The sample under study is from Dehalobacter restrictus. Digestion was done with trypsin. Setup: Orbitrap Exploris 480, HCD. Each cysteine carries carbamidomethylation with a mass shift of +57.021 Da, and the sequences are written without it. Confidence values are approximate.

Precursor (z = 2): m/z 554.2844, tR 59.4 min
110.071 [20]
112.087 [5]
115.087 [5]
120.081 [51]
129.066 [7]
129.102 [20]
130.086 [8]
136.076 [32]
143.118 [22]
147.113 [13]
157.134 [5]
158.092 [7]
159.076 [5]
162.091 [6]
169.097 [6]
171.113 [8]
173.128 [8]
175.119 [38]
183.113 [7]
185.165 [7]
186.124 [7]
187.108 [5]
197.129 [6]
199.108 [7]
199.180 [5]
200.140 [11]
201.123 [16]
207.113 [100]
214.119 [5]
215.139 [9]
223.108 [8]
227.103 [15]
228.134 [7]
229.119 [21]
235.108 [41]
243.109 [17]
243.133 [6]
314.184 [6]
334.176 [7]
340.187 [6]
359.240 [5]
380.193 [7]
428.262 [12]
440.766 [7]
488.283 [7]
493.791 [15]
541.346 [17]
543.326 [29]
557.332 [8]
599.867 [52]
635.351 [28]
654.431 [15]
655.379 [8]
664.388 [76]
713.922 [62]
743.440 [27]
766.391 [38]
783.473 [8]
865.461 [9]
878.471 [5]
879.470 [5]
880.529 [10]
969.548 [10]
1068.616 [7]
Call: AGNVMFEALR - firm
Precursor error: -0.0 ppm; Matched intensity: 20%; Bond coverage: 7 of 9; Order not fixed by the main ion series: A1-G2, A8-L9
Peaks accounted for: 175.119 y1 | 359.240 y3 | 488.283 y4 | 635.351 y5 | 766.391 y6 | 865.461 y7 | 129.066 b2 | 243.109 b3 | 158.092 y1-NH3 | 112.087 imm(R-NH3) | 120.081 imm(F)